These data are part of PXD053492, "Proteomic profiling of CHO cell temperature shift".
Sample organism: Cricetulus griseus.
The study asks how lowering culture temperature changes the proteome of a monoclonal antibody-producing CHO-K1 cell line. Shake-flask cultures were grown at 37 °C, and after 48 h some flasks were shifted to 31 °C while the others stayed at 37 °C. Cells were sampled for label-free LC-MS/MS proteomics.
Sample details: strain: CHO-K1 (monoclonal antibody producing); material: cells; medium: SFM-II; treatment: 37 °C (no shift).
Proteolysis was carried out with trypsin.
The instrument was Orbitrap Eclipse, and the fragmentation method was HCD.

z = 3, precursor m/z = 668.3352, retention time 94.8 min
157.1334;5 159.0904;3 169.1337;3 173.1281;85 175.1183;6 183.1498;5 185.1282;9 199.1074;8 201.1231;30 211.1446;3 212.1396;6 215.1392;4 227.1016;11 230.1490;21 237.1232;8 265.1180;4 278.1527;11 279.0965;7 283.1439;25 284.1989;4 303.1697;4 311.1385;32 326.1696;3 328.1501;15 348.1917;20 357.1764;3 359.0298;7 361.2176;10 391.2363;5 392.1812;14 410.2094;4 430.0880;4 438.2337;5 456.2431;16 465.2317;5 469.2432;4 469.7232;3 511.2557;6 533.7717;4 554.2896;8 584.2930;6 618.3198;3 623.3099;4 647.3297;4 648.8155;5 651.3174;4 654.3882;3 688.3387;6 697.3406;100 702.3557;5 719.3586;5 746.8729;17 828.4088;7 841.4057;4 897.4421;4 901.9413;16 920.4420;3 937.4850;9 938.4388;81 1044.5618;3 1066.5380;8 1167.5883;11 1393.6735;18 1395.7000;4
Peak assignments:
175.1183 → y1
361.2176 → y3
623.3099 → y5
938.4388 → y8
469.7232 → y8^2
1066.5380 → y9
533.7717 → y9^2
1167.5883 → y10
584.2930 → y10^2
648.8155 → y11^2
1393.6735 → y12
697.3406 → y12^2
746.8729 → y13^2
828.4088 → y14^2
901.9413 → y15^2
201.1231 → b2
348.1917 → b3
511.2557 → b4
688.3387 → y12-H2O^2
173.1281 → a2
199.1074 → int PE-CO
212.1396 → int TK-H2O
227.1016 → int PE
230.1490 → int TK
283.1439 → int FY-CO
311.1385 → int FY
326.1696 → int VPE
328.1501 → int PET
410.2094 → int FYV
456.2431 → int PETK
Plausible peptides: {"SIFYVPETKPSMFDVSR": "99%"}
Modified residues: none
Formula: C92H139N21O27S
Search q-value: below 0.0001
Order taken from the database: S1-I2, P10-M12, F13-D14, V15-S16